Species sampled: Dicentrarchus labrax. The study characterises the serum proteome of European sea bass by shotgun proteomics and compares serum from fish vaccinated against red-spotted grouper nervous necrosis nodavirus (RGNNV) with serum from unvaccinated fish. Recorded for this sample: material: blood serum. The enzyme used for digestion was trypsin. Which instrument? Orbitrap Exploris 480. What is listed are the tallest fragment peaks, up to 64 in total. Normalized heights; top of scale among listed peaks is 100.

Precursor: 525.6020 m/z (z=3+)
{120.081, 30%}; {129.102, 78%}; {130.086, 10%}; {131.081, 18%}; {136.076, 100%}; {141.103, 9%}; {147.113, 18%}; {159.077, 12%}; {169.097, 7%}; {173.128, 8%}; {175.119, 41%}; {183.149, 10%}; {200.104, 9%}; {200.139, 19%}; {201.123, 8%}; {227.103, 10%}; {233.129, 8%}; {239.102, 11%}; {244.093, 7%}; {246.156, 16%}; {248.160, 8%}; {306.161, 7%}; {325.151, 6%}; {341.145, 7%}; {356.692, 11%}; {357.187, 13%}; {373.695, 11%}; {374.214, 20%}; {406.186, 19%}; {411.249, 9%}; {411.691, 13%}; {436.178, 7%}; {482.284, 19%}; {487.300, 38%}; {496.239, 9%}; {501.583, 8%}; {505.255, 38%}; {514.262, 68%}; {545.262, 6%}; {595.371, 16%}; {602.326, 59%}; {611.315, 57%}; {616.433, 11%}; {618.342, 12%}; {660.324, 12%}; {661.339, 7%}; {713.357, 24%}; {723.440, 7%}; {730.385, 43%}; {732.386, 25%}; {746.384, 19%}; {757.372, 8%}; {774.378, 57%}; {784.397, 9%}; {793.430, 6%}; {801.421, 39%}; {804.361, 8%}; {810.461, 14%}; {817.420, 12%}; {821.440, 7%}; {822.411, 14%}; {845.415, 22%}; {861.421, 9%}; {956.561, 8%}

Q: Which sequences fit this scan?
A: ERLDPYAQDLQAR (confident, 99%)

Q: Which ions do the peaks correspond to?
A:
136.076: Imm-Y
514.262: b4+
602.326: y5+
774.378: b6+
611.315: b5+
730.385: y6+
175.119: y1+
801.421: y7+
487.300: y4+
713.357: y6-NH3+
845.415: b7+
374.214: y3+
746.384: a6+
246.156: y2+
357.187: y3-NH3+
817.420: a7+
356.692: y6-H2O++
784.397: y7-NH3+
200.104: int AQ
306.161: b5++
244.093: int QD

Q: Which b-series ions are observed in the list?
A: b4, b5, b6 and b7.